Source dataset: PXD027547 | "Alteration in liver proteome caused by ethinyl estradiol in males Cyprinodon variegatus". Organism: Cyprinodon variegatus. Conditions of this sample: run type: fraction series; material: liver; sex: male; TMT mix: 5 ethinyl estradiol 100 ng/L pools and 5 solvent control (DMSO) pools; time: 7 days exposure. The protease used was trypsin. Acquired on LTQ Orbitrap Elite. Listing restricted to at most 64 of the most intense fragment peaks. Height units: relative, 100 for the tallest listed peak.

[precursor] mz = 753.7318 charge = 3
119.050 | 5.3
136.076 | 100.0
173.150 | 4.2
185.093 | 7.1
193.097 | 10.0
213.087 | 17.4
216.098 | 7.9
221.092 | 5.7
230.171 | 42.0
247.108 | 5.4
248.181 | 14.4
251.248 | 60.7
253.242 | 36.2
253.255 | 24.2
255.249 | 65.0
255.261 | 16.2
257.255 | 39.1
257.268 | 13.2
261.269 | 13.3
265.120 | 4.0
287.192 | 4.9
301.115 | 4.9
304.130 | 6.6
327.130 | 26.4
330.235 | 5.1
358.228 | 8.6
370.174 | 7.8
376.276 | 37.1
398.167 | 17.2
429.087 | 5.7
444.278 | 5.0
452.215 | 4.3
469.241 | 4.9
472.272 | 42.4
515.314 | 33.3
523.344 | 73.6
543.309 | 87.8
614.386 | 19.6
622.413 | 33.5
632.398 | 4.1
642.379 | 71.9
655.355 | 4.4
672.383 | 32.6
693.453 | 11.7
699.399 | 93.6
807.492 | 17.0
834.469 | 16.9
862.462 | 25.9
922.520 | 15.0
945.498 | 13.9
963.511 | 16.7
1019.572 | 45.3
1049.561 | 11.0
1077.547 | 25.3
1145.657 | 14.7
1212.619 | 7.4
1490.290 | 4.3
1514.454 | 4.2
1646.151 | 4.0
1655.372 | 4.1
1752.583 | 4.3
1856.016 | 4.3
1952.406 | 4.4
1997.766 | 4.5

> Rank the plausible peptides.
(tmt)-GANAVGYTNYPDNAVFK(tmt)
P(correct): 99%
Competing matches: none

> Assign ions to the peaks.
136.076 is imm Y, 699.399 is b6, 543.309 is b4, 523.344 is y2, 642.379 is b5, 1019.572 is y7, 472.272 is b3, 230.171 is cleaved tag, 376.276 is y1, 622.413 is y3, 515.314 is a4, 327.130 is int(PDN), 862.462 is b7, 1077.547 is b9, 614.386 is a5, 213.087 is int(PD), 398.167 is int(PDNA), 807.492 is y5, 834.469 is a7, 963.511 is b8, 922.520 is y6, 945.498 is b8-H2O, 693.453 is y4, 1049.561 is a9, 193.097 is int(GY-CO), 358.228 is b2, 216.098 is int(TN), 185.093 is int(PD-CO), 221.092 is int(GY), 247.108 is int(YT-H2O), 330.235 is a2, 444.278 is a3, 287.192 is b1, 301.115 is int(DNA), 265.120 is int(YT)

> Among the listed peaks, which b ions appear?
b1, b2, b3, b4, b5, b6, b7, b8 and b9.

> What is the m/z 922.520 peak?
m/z 922.520 is assigned as y6, that is, the last 6 residues (DNAVFK), charge 1+.